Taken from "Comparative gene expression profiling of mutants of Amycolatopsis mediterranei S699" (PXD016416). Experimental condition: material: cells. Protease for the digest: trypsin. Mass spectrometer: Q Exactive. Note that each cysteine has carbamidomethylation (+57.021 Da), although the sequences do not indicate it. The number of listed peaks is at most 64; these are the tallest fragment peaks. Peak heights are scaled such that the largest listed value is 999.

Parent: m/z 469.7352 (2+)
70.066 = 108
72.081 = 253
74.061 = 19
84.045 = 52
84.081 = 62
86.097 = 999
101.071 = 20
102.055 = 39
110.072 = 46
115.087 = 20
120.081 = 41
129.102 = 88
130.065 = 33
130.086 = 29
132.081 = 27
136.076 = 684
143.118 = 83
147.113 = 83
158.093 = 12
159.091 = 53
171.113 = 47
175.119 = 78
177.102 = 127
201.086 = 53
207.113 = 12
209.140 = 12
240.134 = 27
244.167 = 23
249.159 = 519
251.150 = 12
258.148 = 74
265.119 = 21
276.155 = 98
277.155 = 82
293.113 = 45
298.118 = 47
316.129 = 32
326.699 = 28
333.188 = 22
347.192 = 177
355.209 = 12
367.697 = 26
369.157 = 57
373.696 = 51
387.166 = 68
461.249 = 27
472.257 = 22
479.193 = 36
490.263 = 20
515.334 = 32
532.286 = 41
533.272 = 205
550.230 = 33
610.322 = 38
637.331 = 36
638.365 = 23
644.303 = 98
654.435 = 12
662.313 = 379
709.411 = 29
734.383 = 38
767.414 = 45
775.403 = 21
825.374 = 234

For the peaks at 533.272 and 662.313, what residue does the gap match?
The separation is 129.041, consistent with glutamate (E) at residue mass 129.043.

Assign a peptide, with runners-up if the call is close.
{"LYEWAEK": "99%"}

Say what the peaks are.
86.097 [L/I immonium] | 136.076 [Y immonium] | 249.159 [a2] | 662.313 [y5] | 825.374 [y6] | 533.272 [y4] | 347.192 [y3] | 276.155 [y2] | 644.303 [y5-H2O] | 129.102 [y1-H2O] | 147.113 [y1] | 277.155 [b2] | 258.148 [y2-H2O] | 387.166 [int(EWA)] | 84.081 [K-NH3 immonium] | 369.157 [int(EWA-H2O)] | 201.086 [int(AE)] | 159.091 [W immonium] | 84.045 [E-H2O immonium] | 298.118 [int(EW-H2O)] | 293.113 [int(YE)] | 102.055 [E immonium] | 479.193 [int(YEW)] | 550.230 [int(YEWA)] | 316.129 [int(EW)] | 130.086 [y1-NH3] | 265.119 [int(YE-CO)]